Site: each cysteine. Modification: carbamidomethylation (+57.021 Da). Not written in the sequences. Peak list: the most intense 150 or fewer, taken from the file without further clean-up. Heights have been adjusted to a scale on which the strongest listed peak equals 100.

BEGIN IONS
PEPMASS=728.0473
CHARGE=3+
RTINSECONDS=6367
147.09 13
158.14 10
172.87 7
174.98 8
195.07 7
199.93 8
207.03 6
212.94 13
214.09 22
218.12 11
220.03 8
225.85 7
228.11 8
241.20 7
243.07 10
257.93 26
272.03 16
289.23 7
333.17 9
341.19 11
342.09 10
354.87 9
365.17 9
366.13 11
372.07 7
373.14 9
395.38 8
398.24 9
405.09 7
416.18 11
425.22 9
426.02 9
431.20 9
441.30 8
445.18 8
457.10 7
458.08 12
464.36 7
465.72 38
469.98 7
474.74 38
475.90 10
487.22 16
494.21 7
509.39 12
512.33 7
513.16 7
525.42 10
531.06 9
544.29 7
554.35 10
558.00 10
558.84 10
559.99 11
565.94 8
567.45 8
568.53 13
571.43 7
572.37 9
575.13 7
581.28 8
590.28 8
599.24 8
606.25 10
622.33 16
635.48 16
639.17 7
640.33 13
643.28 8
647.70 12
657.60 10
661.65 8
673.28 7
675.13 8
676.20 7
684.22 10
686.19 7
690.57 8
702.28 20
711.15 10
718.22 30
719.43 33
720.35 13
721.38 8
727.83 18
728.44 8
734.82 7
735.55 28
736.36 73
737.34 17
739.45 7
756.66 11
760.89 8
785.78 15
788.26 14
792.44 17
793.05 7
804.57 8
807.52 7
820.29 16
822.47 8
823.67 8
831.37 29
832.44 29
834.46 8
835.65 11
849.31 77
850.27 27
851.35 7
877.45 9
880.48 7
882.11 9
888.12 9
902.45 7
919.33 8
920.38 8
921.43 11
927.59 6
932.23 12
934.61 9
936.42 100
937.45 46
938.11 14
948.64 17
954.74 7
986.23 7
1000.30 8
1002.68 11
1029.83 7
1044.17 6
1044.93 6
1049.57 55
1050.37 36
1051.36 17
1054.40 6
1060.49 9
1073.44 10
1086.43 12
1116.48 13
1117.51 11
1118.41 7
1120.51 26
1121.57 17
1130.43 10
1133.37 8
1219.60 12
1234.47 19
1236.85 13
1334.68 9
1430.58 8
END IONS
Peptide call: QEFSMLLVNALSLNQEFAK
Reliability: almost certain, 98%
PTMs: none; Formula: C98H156N24O30S; Monoisotopic mass: 2181.1140 Da; Precursor mass error: +2.8 ppm; Explained intensity: 32%; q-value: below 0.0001; Protein match: SLH domain-containing protein (HMPREF0389_01571, D6GTY1)
Assigned peaks:
ion	m/z
y(1)	147.09
y(2)	218.12
y(3)	365.17
y(4)	494.21
y(5)	622.33
y(8)	936.42
y(9)	1049.57
y(9)^2	525.42
y(10)	1120.51
y(11)	1234.47
b(2)	257.93
b(3)	405.09
b(8)^2	474.74
b(10)	1133.37
b(10)^2	567.45
y(8)-NH3	919.33
b(6)-H2O or y(6)-H2O	718.22
y(6) or b(6)	736.36
b(7)-H2O or y(7)-H2O	831.37
y(7) or b(7)	849.31
y(8) iso1	937.45
y(10) iso1	1121.57

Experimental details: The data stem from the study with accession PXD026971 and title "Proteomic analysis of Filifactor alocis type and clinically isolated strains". The sample was taken from Filifactor alocis. Sample conditions: material: cells; medium: fastidious anaerobe agar; time: 3 days; extract: tryptic digest (PreOmics iST). The digestion used trypsin. MS/MS on Orbitrap Fusion, fragmentation by HCD. MS2 resolution: low (0.5 m/z tolerance).